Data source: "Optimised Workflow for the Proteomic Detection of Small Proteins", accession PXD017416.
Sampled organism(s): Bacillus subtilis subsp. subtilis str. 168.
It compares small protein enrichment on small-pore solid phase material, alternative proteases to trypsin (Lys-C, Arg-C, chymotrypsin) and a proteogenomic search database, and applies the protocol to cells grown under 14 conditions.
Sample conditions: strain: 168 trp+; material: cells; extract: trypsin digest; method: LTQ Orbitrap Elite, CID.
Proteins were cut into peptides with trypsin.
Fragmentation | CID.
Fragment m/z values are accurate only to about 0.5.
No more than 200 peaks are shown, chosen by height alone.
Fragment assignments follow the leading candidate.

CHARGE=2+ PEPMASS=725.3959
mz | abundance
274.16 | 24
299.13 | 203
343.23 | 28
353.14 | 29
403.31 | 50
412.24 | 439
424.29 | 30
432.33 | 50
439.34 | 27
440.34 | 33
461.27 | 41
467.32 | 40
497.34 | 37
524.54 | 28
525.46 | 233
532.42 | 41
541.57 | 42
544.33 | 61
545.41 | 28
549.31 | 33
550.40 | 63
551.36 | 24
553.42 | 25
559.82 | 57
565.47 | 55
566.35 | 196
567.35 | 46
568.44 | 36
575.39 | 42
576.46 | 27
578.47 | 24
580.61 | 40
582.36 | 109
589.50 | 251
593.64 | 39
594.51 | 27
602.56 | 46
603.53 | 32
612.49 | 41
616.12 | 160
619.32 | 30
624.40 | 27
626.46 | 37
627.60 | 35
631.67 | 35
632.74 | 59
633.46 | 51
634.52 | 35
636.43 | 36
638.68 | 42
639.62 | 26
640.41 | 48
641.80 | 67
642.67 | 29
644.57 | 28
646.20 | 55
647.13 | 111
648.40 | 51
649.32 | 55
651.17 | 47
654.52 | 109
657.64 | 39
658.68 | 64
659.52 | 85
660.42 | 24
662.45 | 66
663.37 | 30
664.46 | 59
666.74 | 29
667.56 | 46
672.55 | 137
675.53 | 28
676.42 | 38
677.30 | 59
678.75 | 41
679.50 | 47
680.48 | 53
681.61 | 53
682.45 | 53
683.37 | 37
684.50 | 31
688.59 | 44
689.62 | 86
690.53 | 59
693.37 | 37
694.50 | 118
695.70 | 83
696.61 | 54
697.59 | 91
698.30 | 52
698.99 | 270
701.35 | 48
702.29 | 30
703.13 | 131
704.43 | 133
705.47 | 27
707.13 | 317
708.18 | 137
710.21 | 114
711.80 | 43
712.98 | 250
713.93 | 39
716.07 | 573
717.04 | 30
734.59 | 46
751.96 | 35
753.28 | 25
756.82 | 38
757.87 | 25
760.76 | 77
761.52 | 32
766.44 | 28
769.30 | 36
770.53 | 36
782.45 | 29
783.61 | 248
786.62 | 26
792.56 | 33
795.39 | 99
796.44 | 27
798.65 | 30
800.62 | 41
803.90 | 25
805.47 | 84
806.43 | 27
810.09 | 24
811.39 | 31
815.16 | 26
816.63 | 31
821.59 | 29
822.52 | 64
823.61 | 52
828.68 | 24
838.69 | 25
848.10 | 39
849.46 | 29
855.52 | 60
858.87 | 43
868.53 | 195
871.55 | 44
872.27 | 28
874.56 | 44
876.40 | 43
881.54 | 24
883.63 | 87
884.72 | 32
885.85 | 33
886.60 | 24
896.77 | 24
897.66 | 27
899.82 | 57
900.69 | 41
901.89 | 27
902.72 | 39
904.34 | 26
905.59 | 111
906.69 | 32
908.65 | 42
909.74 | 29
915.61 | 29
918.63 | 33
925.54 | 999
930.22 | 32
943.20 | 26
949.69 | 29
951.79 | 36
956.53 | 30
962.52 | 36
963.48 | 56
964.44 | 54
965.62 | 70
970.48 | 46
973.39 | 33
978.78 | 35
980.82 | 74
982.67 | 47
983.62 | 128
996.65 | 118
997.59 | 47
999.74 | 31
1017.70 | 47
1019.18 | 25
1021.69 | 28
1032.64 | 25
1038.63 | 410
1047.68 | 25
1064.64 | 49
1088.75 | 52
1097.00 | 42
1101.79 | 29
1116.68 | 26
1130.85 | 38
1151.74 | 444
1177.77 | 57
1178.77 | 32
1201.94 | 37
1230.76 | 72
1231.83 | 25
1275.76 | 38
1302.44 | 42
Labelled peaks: 403.31 y3 +EVR | 550.40 y4 +F | 664.46 y5 +N | 868.53 y7 +FG | 925.54 y8 +G | 1038.63 y9 +I | 1151.74 y10 +L | 299.13 b2 +[+57.0215]-IQ | 412.24 b3 +L | 525.46 b4 +I | 582.36 b5 +G | 786.62 b7 +FG | 1047.68 b9 +NF | 1275.76 b11 +EV | 704.43 y6-NH3 | 565.47 b5-NH3 | 883.63 b8-NH3 | 716.07 precursor-H2O^2 | 551.36 y4 13C | 705.47 y6-NH3 13C | 884.72 b8-NH3 13C
Top candidate: [+57.0215]-IQLIGFGNFEVR
How sure: probable
Modifications: carbamidomethylation on the N-terminus | Monoisotopic mass: 1448.7776 Da | Precursor mass error: -0.2 ppm | Matched intensity: 31% | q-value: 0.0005 | Species: Bacillus subtilis | Residues the ladder does not order: I1-Q2, F6-G7, E10-V11